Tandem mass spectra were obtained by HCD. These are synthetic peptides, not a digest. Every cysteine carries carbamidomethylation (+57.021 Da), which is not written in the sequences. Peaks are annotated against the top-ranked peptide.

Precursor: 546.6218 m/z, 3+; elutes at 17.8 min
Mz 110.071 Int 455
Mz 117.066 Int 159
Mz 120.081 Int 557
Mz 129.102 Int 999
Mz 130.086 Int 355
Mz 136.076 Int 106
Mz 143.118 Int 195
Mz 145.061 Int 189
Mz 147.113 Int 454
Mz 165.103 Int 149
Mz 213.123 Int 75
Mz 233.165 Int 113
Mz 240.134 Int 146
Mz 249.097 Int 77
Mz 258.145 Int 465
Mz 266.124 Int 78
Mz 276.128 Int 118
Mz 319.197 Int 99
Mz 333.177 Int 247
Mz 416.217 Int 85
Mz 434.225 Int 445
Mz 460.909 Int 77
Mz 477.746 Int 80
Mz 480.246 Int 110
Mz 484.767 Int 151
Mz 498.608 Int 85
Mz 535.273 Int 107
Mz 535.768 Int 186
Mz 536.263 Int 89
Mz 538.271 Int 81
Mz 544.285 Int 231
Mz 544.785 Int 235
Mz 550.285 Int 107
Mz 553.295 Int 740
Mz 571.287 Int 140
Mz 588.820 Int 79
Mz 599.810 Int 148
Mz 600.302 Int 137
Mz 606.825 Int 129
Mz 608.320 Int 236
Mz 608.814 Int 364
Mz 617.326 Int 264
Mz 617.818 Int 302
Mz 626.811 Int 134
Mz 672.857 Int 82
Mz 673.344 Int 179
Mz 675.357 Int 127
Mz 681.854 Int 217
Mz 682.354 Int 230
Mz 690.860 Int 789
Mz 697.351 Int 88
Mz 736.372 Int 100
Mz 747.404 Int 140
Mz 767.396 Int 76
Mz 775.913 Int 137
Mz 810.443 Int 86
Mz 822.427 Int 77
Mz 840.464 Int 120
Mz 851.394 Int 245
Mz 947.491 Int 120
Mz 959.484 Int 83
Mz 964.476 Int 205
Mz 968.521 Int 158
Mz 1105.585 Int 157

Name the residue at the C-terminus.
That is lysine (K).

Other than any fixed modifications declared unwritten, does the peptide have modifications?
No, none to report.

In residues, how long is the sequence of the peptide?
Its length is 14 residues.

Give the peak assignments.
ion	m/z
y1 +K	147.113
y3 +GE	333.177
y4 +T	434.225
y5 +H	571.287
y7 +RL	840.464
y8 +Q	968.521
y8^2+	484.767
y9 +H	1105.585
y9^2+	553.295
y10^2+ +Q	617.326
y11^2+ +F	690.860
y11^3+	460.909
y12^2+ +L	747.404
y12^3+	498.608
y13^2+ +G	775.913
b2 +SG	145.061
b3 +L	258.145
b8^2+	477.746
b12^2+	681.854
y1-H2O	129.102
y1-NH3	130.086
y4-H2O	416.217
y9-NH3^2+	544.785
y10-H2O^2+	608.320
y10-NH3^2+	608.814
y11-NH3^2+	682.354
y13-NH3^2+	767.396
b3-H2O	240.134
b12-NH3^2+	673.344
a2	117.066
QH internal	266.124
QHQR internal	550.285
imm(H)	110.071
imm(F)	120.081

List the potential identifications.
SGLFQHQRLHTGEK, 0.99